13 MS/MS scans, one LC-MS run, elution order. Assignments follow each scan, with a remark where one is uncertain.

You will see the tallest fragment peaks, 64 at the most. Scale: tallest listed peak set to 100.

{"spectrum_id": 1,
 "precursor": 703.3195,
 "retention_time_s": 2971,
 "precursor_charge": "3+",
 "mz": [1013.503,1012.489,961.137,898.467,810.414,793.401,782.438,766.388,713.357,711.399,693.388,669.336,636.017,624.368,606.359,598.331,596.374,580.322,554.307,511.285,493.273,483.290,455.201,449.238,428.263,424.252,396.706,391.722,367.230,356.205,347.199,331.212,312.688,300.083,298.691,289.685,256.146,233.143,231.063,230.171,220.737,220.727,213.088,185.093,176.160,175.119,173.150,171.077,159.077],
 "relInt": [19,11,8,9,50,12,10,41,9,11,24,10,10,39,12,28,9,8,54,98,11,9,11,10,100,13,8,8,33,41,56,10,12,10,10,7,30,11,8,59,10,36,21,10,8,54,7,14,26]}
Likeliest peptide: [TMT6plex]-HGSLSADDSTPDTS[Phospho]PGVR
Conf.: 90%
Could also be: [TMT6plex]-HGSLSADDSTPDT[Phospho]SPGVR [10%]
The peaks do not settle the modification site.
Calculated monoisotopic mass: 2106.9422 Da; Intensity explained: 73%; Source protein: C2 calcium-dependent domain-containing protein 4C (C2cd4c, Q5HZI2); Protein's organism: Mus musculus
Peak assignments, taking the likeliest candidate: 159.08 -> int. SA, 175.12 -> y1, 185.09 -> int. PD-28, 213.09 -> int. PD, 230.17 -> whole tag, 231.06 -> int. DD, 256.15 -> b3(2+), 312.69 -> b4(2+), 331.21 -> y3, 347.20 -> b5-18(2+), 356.21 -> b5(2+), 367.23 -> b1, 391.72 -> b6(2+), 424.25 -> b2, 428.26 -> y4, 449.24 -> b7(2+), 483.29 -> a3, 493.27 -> b3-18, 511.29 -> b3, 596.37 -> a4, 598.33 -> y6-98, 606.36 -> b4-18, 624.37 -> b4, 693.39 -> b5-18, 711.40 -> b5, 713.36 -> y7-98, 782.44 -> b6, 810.41 -> y8-98, 1012.49 -> b8

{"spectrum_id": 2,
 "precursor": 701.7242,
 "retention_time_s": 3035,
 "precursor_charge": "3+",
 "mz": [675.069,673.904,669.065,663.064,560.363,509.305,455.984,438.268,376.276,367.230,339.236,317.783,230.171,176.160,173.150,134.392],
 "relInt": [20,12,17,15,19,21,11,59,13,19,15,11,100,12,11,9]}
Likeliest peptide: [TMT6plex]-HAAPAPSAK[TMT6plex]SS[Phospho]PSK[TMT6plex]
Conf.: 55%
Could also be: [TMT6plex]-HAAPAPSAK[TMT6plex]S[Phospho]SPSK[TMT6plex] [15%]; [TMT6plex]-HAAPAPS[Phospho]AK[TMT6plex]SSPSK[TMT6plex] [15%]
The peaks do not settle the modification site.
Source protein: Dihydropyrimidinase-related protein 1 (Crmp1, P97427); Protein's organism: Mus musculus
Peak assignments, taking the likeliest candidate: 230.17 -> whole tag, 339.24 -> a1, 367.23 -> b1, 376.28 -> y1, 438.27 -> b2, 509.31 -> b3, 560.36 -> y3, 669.07 -> parent-98(3+)

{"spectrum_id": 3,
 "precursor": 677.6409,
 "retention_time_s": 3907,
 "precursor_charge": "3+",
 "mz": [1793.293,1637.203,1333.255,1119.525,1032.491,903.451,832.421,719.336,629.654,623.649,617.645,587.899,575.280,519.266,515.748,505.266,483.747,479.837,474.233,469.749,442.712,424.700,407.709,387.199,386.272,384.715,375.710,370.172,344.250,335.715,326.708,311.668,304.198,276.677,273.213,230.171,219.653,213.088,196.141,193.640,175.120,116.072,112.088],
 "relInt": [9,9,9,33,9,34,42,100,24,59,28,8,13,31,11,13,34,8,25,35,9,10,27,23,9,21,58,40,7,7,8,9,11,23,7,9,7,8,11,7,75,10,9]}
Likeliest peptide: [TMT6plex]-RPS[Phospho]M[Oxidation]DSEALGSTSPDR
Conf.: 99%
Could also be: n/a
Calculated monoisotopic mass: 2029.8979 Da; Intensity explained: 53%; Source protein: Rho guanine nucleotide exchange factor 17 (Arhgef17, Q80U35); Protein's organism: Mus musculus
Peak assignments: 112.09 -> immonium R-17, 175.12 -> y1, 193.64 -> b1(2+), 213.09 -> int. PD, 230.17 -> whole tag, 276.68 -> b3-98(2+), 370.17 -> y3-17, 386.27 -> b1, 387.20 -> y3, 407.71 -> b5-98(2+), 474.23 -> y4, 515.75 -> b7-98(2+), 575.28 -> y5, 719.34 -> y7, 832.42 -> y8, 903.45 -> y9, 1032.49 -> y10, 1119.53 -> y11

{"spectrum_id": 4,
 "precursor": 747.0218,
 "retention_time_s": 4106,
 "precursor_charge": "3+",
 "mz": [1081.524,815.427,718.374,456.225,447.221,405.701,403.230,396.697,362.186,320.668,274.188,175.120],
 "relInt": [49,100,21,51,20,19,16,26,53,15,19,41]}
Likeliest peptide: [TMT6plex]-GHSET[Phospho]STLSSQPSIDEVR
Conf.: 65%
Could also be: [TMT6plex]-GHSETS[Phospho]TLSSQPSIDEVR [15%]; [TMT6plex]-GHS[Phospho]ETSTLSSQPSIDEVR [10%]
The peaks do not settle the modification site.
Peak assignments, taking the likeliest candidate: 175.12 -> y1, 274.19 -> y2, 320.67 -> b4(2+), 362.19 -> b5-98(2+), 403.23 -> y3, 405.70 -> b6-98(2+), 456.23 -> b7-98(2+), 718.37 -> y6, 815.43 -> y7

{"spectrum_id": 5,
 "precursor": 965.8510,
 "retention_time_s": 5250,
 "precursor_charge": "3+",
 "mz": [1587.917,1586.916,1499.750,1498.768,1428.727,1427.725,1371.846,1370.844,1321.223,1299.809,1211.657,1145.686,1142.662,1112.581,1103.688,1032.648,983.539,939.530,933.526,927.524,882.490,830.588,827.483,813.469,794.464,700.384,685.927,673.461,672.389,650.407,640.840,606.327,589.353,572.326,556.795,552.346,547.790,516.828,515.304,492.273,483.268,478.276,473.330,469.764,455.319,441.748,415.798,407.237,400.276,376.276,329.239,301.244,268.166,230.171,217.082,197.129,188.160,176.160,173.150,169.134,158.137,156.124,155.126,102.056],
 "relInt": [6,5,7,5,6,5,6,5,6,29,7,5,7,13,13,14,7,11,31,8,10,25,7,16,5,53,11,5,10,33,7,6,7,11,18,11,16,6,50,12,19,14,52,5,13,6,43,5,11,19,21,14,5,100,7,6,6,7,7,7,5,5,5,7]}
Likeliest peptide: [TMT6plex]-VADGQIS[Phospho]TEVSEAPVASDK[TMT6plex]PK[TMT6plex]
Conf.: 70%
Could also be: [TMT6plex]-VADGQIST[Phospho]EVSEAPVASDK[TMT6plex]PK[TMT6plex] [30%]
The peaks do not settle the modification site.
Peak assignments, taking the likeliest candidate: 102.06 -> immonium E, 169.13 -> int. PV-28, 197.13 -> int. PV, 217.08 -> int. SE, 230.17 -> whole tag, 268.17 -> int. APV, 301.24 -> a1, 329.24 -> b1, 376.28 -> y1, 400.28 -> b2, 415.80 -> y3(2+), 455.32 -> y2-18, 473.33 -> y2, 515.30 -> b3, 516.83 -> y5(2+), 552.35 -> y6(2+), 572.33 -> b4, 650.41 -> y8(2+), 672.39 -> a5, 685.93 -> y9(2+), 700.38 -> b5, 813.47 -> b6, 827.48 -> int. PVASDK[TMT6plex], 830.59 -> y3, 882.49 -> b7-98, 983.54 -> b8-98, 1032.65 -> y5, 1103.69 -> y6, 1112.58 -> b9-98, 1211.66 -> b10-98, 1299.81 -> y8, 1370.84 -> y9, 1371.85 -> y9+i, 1427.73 -> b12-98, 1428.73 -> b12-98+i, 1498.77 -> b13-98, 1586.92 -> y11, 1587.92 -> y11+i

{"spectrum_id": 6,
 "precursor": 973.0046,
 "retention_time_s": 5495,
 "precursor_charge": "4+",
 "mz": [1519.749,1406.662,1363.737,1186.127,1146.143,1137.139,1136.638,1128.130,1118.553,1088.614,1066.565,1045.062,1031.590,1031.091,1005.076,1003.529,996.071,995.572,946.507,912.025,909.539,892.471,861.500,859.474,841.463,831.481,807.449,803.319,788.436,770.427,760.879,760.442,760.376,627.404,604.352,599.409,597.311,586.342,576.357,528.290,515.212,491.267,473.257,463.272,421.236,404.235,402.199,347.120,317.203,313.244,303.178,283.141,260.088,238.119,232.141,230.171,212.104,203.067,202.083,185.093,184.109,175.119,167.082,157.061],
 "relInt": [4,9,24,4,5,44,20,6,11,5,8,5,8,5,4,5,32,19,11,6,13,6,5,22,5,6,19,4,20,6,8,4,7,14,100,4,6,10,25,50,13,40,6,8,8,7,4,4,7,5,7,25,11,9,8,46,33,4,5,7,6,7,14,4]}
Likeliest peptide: [TMT6plex]-SSSLPSASGDSSNLPNAPATK[TMT6plex]PSIASTPLS[Phospho]PQAGR
Conf.: 98%
Could also be: n/a
Calculated monoisotopic mass: 3887.9672 Da; Intensity explained: 88%
Peak assignments: 167.08 -> int. PS-18, 175.12 -> y1, 184.11 -> int. PN-28, 185.09 -> int. PS, 202.08 -> int. SN, 203.07 -> int. DS, 212.10 -> int. PN, 230.17 -> whole tag, 232.14 -> y2, 260.09 -> int. SGD, 283.14 -> int. PNA, 303.18 -> y3, 317.20 -> b1, 347.12 -> int. SGDS, 402.20 -> int. SSNL, 404.24 -> b2, 463.27 -> a3, 473.26 -> b3-18, 491.27 -> b3, 515.21 -> int. PSASGD, 528.29 -> y5, 576.36 -> a4, 586.34 -> b4-18, 597.31 -> y6-98, 604.35 -> b4, 627.40 -> int. PATK[TMT6plex], 760.44 -> a6, 770.43 -> b6-18, 788.44 -> b6, 807.45 -> y8-98, 831.48 -> a7, 841.46 -> b7-18, 859.47 -> b7, 946.51 -> b8, 995.57 -> y18-98(2+), 996.07 -> y18-98(2+)+i, 1003.53 -> b9, 1031.09 -> y19-98(2+), 1031.59 -> y19-98(2+)+i, 1066.57 -> y11-98, 1118.55 -> b10, 1136.64 -> y21-98(2+), 1137.14 -> y21-98(2+)+i, 1363.74 -> y14-98, 1406.66 -> b13, 1519.75 -> b14

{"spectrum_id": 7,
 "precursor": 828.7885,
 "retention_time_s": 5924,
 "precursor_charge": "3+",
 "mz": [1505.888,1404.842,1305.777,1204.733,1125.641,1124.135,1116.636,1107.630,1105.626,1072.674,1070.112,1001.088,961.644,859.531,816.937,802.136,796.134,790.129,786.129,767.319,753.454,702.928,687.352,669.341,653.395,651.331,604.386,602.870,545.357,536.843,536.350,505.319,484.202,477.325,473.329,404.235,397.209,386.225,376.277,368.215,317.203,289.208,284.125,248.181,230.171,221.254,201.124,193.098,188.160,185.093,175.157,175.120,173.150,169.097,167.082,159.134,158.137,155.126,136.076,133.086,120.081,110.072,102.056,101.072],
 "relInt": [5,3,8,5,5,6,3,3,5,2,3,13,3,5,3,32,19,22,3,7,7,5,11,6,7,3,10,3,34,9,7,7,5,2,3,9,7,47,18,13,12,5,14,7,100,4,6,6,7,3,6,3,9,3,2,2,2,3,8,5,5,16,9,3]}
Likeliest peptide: [TMT6plex]-SS[Phospho]PADLVTVTDQK[TMT6plex]VEK[TMT6plex]
Conf.: 99%
Could also be: n/a
Calculated monoisotopic mass: 2483.3493 Da; Intensity explained: 65%; Source protein: Inositol monophosphatase 1 (Impa1, O55023); Protein's organism: Mus musculus
Peak assignments: 101.07 -> immonium Q, 102.06 -> immonium E, 169.10 -> int. PA, 201.12 -> int. VT, 230.17 -> whole tag, 284.13 -> int. PAD, 289.21 -> a1, 317.20 -> b1, 376.28 -> y1, 386.23 -> b2-98, 397.21 -> int. PADL, 484.20 -> b2, 505.32 -> y2, 536.35 -> y5-18(2+), 536.84 -> y5-17(2+), 545.36 -> y5(2+), 602.87 -> y6(2+), 604.39 -> y3, 653.40 -> y7(2+), 669.34 -> b5-98, 702.93 -> y8(2+), 753.45 -> y9(2+), 767.32 -> b5, 796.13 -> parent-98(3+), 859.53 -> y11(2+), 961.64 -> y4, 1001.09 -> y14(2+), 1072.67 -> y5-17, 1204.73 -> y6, 1305.78 -> y7, 1404.84 -> y8, 1505.89 -> y9

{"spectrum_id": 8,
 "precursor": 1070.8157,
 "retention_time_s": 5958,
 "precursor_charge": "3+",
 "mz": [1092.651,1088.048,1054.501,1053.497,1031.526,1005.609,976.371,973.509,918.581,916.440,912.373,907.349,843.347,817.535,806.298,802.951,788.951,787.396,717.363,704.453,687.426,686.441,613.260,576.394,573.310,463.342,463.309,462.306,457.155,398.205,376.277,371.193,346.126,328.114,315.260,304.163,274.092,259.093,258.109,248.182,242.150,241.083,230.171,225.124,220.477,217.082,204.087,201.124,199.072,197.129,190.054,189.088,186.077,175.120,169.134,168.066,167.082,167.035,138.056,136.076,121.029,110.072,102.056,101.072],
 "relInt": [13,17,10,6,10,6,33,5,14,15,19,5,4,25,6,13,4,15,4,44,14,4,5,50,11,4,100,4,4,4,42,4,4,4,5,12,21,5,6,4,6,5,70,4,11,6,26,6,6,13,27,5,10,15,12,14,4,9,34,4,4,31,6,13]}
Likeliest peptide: [Acetyl]-M[Oxidation]EDSRETS[Phospho]PSSNNSSEELSSTLQLSK[TMT6plex]
Conf.: 70%
Could also be: n/a
Peak assignments: 101.07 -> immonium Q, 102.06 -> immonium E, 189.09 -> int. ST, 190.05 -> b1, 199.07 -> int. SE-18, 201.12 -> int. LS, 217.08 -> int. SE, 230.17 -> whole tag, 241.08 -> int. EE-18, 242.15 -> int. LQ, 259.09 -> int. EE, 328.11 -> int. SEE-18, 346.13 -> int. SEE, 376.28 -> y1, 457.16 -> b4-64, 463.31 -> y2, 576.39 -> y3, 613.26 -> b5-64, 686.44 -> y4-18, 687.43 -> y4-17, 704.45 -> y4, 806.30 -> b6, 817.54 -> y5, 843.35 -> b7-64, 907.35 -> b7, 918.58 -> y6, 976.37 -> b8-98, 1005.61 -> y7, 1092.65 -> y8

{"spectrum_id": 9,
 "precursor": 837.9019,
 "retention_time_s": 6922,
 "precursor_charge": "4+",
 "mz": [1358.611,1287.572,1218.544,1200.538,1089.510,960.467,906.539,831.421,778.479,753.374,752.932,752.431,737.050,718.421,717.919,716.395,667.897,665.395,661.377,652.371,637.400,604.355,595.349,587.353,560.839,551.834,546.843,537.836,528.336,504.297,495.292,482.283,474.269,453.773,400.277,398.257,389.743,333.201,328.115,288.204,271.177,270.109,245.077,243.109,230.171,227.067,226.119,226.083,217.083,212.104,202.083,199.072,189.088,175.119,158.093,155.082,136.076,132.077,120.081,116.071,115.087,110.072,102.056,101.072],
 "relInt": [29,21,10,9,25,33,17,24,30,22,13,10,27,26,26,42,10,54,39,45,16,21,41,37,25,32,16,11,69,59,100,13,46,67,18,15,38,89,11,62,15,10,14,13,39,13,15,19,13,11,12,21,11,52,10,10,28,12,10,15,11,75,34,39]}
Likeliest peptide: [TMT6plex]-AVQHLQTISNLSENQAS[Phospho]EEEDELGELR
Conf.: 90%
Could also be: [TMT6plex]-AVQHLQTISNLS[Phospho]ENQASEEEDELGELR [10%]
The peaks do not settle the modification site.
Calculated monoisotopic mass: 3347.5721 Da; Intensity explained: 85%; Source protein: Protein phosphatase 1 regulatory subunit 1B (Ppp1r1b, Q60829); Protein's organism: Mus musculus
Peak assignments, taking the likeliest candidate: 101.07 -> immonium Q, 102.06 -> immonium E, 110.07 -> immonium H, 158.09 -> y1-17, 175.12 -> y1, 189.09 -> int. SE-28, 199.07 -> int. SE-18, 202.08 -> int. SN, 217.08 -> int. SE, 227.07 -> int. ED-18, 230.17 -> whole tag, 243.11 -> int. NQ, 245.08 -> int. ED, 271.18 -> y2-17, 288.20 -> y2, 333.20 -> b4(2+), 389.74 -> b5(2+), 400.28 -> b2, 453.77 -> b6(2+), 474.27 -> y4, 495.29 -> b7-18(2+), 504.30 -> b7(2+), 528.34 -> b3, 551.83 -> b8-18(2+), 560.84 -> b8(2+), 587.35 -> y5, 595.35 -> b9-18(2+), 604.36 -> b9(2+), 637.40 -> a4, 652.37 -> b10-18(2+), 661.38 -> b10(2+), 665.40 -> b4, 716.40 -> y6, 717.92 -> b11(2+), 718.42 -> b11(2+)+i, 752.43 -> b12-18(2+), 752.93 -> b12-18(2+)+i, 778.48 -> b5, 831.42 -> y7, 906.54 -> b6, 960.47 -> y8, 1089.51 -> y9, 1200.54 -> y10-18, 1218.54 -> y10, 1287.57 -> y11-98, 1358.61 -> y12-98

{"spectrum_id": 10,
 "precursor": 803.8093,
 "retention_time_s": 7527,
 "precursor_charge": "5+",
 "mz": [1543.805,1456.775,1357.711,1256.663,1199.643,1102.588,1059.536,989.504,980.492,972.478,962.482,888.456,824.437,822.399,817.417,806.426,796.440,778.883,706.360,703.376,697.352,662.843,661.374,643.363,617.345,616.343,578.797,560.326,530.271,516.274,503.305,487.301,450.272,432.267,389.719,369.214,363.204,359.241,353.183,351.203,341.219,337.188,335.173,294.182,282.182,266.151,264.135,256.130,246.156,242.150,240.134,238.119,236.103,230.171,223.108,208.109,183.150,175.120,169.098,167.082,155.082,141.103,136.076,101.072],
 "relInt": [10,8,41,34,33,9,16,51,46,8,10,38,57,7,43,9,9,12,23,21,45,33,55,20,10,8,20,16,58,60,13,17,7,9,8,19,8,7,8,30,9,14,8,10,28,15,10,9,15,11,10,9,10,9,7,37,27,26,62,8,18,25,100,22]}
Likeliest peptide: [TMT6plex]-TTAGTYSS[Phospho]PPPASYSTLQAPALSVTGPITANSEQIAR
Conf.: 75%
Could also be: [TMT6plex]-TTAGTYS[Phospho]SPPPASYSTLQAPALSVTGPITANSEQIAR [20%]
The peaks do not settle the modification site.
Source protein: TOM1-like protein 2 (Tom1l2, Q5SRX1); Protein's organism: Mus musculus
Peak assignments, taking the likeliest candidate: 101.07 -> immonium Q, 136.08 -> immonium Y, 141.10 -> int. PA-28, 155.08 -> int. GP, 169.10 -> int. PA, 175.12 -> y1, 230.17 -> whole tag, 238.12 -> int. PAS-18, 240.13 -> int. APA, 242.15 -> int. LQ, 246.16 -> y2, 256.13 -> int. PAS, 266.15 -> int. PPA, 282.18 -> int. PAL, 353.18 -> int. PPAS, 359.24 -> y3, 363.20 -> int. PPPA, 369.21 -> int. PALS, 432.27 -> b2, 487.30 -> y4, 503.31 -> b3, 560.33 -> b4, 616.34 -> y5, 643.36 -> b5-18, 661.37 -> b5, 703.38 -> y6, 796.44 -> a6, 806.43 -> b6-18, 817.42 -> y7, 824.44 -> b6, 888.46 -> y8, 972.48 -> y9-17, 980.49 -> b8-98, 989.50 -> y9, 1102.59 -> y10, 1199.64 -> y11, 1256.66 -> y12, 1357.71 -> y13, 1456.78 -> y14, 1543.81 -> y15

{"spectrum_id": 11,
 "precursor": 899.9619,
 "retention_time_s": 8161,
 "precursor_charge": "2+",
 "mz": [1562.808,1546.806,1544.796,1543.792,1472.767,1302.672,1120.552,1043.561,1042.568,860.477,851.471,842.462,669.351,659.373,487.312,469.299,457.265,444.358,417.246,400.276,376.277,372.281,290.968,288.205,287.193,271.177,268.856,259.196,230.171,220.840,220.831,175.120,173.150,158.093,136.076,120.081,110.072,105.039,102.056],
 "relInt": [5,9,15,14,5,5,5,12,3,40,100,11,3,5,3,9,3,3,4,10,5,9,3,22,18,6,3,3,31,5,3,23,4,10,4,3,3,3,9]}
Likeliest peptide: [TMT6plex]-GLSLT[Phospho]ETELEELR
Conf.: 50%
Could also be: [TMT6plex]-GLSLTET[Phospho]ELEELR [30%]; [TMT6plex]-GLS[Phospho]LTETELEELR [20%]
The peaks do not settle the modification site.
Source protein: Coiled-coil domain-containing protein 136 (Ccdc136, Q3TVA9); Protein's organism: Mus musculus
Peak assignments, taking the likeliest candidate: 102.06 -> immonium E, 158.09 -> y1-17, 175.12 -> y1, 230.17 -> whole tag, 259.20 -> a1, 271.18 -> y2-17, 287.19 -> b1, 288.21 -> y2, 372.28 -> a2, 400.28 -> b2, 417.25 -> y3, 469.30 -> b3-18, 487.31 -> b3, 659.37 -> y5, 1042.57 -> b8-98

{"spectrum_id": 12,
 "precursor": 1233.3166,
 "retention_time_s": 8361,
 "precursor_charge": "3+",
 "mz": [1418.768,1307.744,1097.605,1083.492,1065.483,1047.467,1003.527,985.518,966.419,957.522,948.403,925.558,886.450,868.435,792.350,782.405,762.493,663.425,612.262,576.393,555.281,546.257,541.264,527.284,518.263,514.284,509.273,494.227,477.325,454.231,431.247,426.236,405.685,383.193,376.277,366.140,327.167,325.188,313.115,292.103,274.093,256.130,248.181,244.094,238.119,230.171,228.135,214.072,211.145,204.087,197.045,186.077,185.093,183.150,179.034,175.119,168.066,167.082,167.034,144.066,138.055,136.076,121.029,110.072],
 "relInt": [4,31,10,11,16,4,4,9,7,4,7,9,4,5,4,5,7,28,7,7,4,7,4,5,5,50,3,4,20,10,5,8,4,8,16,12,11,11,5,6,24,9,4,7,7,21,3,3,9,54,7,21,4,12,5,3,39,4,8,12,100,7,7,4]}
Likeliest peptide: [TMT6plex]-SNT[Phospho]PTSSVPSAAVTPLNESLQPLGDYVSVTK[TMT6plex]
Conf.: 90%
Could also be: n/a
Calculated monoisotopic mass: 3696.8905 Da; Intensity explained: 47%; Source protein: C-Jun-amino-terminal kinase-interacting protein 3 (Mapk8ip3, Q9ESN9); Protein's organism: Mus musculus
Peak assignments: 136.08 -> immonium Y, 230.17 -> whole tag, 238.12 -> int. PSA-18, 256.13 -> int. PSA, 325.19 -> int. PLN, 327.17 -> int. PSAA, 376.28 -> y1, 383.19 -> int. PLGD, 426.24 -> int. TPLN, 431.25 -> b2, 454.23 -> int. PLNE, 477.33 -> y2, 514.28 -> b3-98, 527.28 -> int. PSAAVT, 541.26 -> int. PLNES, 546.26 -> int. PLGDY, 576.39 -> y3, 612.26 -> b3, 663.43 -> y4, 762.49 -> y5, 792.35 -> b5-18, 886.45 -> b7-98, 925.56 -> y6, 966.42 -> b7-18, 985.52 -> b8-98, 1065.48 -> b8-18, 1083.49 -> b8, 1097.61 -> y8, 1307.74 -> y10, 1418.77 -> y11-17

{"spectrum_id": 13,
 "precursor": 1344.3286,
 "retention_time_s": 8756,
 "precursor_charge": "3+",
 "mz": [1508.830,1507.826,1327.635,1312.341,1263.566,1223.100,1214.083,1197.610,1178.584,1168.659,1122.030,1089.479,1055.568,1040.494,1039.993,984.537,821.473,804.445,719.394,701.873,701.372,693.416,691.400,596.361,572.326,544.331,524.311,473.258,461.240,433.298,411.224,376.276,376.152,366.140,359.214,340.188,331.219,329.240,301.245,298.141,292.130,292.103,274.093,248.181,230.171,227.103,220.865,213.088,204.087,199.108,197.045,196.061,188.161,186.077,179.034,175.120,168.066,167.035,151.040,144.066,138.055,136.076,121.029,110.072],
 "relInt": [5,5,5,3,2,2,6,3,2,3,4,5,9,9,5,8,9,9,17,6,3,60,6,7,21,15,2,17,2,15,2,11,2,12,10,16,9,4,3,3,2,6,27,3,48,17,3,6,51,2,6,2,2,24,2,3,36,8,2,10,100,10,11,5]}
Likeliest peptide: [TMT6plex]-ENVFPGS[Phospho]TTRTFC[Carbamidomethyl]GTPDYIAPEIIAYQPYGK[TMT6plex]
Conf.: 25%
Could also be: [TMT6plex]-ENVFPGSTTRTFC[Carbamidomethyl]GT[Phospho]PDYIAPEIIAYQPYGK[TMT6plex] [25%]; [TMT6plex]-ENVFPGST[Phospho]TRTFC[Carbamidomethyl]GTPDYIAPEIIAYQPYGK[TMT6plex] [15%]; [TMT6plex]-ENVFPGSTTRT[Phospho]FC[Carbamidomethyl]GTPDYIAPEIIAYQPYGK[TMT6plex] [15%]
The peaks do not settle the modification site.
Peak assignments, taking the likeliest candidate: 136.08 -> immonium Y, 230.17 -> whole tag, 298.14 -> int. APE, 331.22 -> a1, 340.19 -> int. PEI, 359.21 -> b1, 376.15 -> int. PDY, 376.28 -> y1, 411.22 -> int. IAPE, 433.30 -> y2, 473.26 -> b2, 524.31 -> int. PEIIA, 544.33 -> a3, 572.33 -> b3, 596.36 -> y3, 691.40 -> a4, 693.42 -> y4, 719.39 -> b4, 804.45 -> y5-17, 821.47 -> y5, 984.54 -> y6, 1039.99 -> b17-98(2+), 1040.49 -> b17-98(2+)+i, 1055.57 -> y7, 1168.66 -> y8, 1507.83 -> y11, 1508.83 -> y11+i

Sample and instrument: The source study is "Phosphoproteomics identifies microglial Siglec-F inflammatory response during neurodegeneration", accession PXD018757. Material from Mus musculus was analysed. Experimental condition: method: TMT labelled, phosphopeptide enrichment, LC-MS/MS. The protein sample was treated with trypsin for digestion. The method of fragmentation was HCD.